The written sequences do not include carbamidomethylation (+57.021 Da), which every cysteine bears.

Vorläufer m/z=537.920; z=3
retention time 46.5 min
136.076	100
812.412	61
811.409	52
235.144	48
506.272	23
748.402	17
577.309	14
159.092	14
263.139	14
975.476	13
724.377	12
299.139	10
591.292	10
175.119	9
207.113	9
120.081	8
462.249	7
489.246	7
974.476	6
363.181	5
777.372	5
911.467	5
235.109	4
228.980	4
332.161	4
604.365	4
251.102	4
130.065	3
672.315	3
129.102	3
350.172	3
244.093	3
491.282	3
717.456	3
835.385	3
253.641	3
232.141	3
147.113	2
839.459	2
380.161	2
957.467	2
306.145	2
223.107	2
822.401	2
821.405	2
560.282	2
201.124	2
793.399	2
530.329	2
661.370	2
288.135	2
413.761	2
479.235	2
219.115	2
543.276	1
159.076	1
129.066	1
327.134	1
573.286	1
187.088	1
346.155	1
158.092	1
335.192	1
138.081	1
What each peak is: y1 175.119, y2 232.141, y3 363.181, y4 462.249, y5 591.292, y6 777.372, b5 543.276, b6 672.315, b7 835.385, y1-NH3 158.092, y3-NH3 346.155, y5-H2O 573.286, b5-H2O++ 263.139, immonium Y 136.076, immonium W 159.092
Peptide call: KDAEVEYWEVMGR
Posterior probability: 99%
Calculated monoisotopic mass: 1610.7399 Da | Intensity explained: 32% | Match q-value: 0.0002 | Stretches of unproven order: K1-V5

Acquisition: Digestion: trypsin. Setup: Orbitrap Exploris 480, HCD.